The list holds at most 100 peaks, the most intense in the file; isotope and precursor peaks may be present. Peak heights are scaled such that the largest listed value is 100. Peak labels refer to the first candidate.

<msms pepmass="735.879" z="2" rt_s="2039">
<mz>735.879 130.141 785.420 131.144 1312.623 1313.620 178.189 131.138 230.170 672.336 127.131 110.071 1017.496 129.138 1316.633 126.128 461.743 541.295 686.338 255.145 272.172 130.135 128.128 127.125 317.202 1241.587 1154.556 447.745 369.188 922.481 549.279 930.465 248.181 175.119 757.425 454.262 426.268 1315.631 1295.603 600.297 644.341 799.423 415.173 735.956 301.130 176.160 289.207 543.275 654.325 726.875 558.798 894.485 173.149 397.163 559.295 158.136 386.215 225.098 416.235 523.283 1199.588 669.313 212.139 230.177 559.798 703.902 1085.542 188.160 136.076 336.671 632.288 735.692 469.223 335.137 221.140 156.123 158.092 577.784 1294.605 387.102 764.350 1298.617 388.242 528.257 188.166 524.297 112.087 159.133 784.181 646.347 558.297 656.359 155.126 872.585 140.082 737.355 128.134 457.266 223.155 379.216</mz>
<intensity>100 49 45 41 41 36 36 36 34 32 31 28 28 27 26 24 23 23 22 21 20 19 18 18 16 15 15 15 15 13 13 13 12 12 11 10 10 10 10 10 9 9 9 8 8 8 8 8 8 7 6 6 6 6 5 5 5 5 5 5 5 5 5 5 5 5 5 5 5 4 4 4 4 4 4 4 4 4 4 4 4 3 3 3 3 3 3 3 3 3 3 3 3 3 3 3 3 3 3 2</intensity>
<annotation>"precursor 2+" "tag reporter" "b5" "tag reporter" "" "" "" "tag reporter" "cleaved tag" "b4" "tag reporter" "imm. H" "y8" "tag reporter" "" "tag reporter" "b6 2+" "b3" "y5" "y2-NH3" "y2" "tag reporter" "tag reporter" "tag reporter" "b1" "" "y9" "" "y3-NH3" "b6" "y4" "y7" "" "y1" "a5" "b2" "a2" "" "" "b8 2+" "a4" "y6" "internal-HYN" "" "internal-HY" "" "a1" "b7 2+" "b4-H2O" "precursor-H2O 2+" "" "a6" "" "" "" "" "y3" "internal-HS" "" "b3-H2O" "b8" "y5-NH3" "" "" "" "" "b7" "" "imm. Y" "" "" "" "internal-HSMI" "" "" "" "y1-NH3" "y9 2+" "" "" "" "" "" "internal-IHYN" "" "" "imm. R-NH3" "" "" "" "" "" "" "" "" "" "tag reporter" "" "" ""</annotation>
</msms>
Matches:
1. (tmt)-SHSMIHYNPR (confidence 99%)
Molecular formula: C61[13C]4H100N19[15N]O17S
Calculated mass: 1469.7401 Da
Explained intensity: 72%
Protein's organism: Homo sapiens
Observed mass: 1469.743 Da
Residues whose order the peaks leave open: none

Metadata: The sample originates from Homo sapiens. Proteins were digested with trypsin. Mass spectrometer: Q Exactive. Fragmentation method: HCD.